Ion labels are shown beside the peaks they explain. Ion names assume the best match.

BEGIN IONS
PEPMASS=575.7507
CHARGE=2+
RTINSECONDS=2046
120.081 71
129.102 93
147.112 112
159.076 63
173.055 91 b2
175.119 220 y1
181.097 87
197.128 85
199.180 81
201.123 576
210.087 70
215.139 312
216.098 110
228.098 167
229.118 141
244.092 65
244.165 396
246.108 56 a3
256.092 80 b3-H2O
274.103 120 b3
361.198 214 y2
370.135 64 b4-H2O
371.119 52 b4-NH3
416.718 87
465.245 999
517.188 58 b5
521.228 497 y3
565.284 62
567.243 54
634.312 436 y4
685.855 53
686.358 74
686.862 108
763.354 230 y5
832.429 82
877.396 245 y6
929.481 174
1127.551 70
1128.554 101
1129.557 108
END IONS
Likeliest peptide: N[+0.9840]GTNELC[+57.0215]WR
Certainty: firm
Molecular formula: C47H71N15O17S | Monoisotopic mass: 1149.4873 Da

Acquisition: The digest was prepared with trypsin. MS/MS on Orbitrap Fusion, fragmentation by HCD.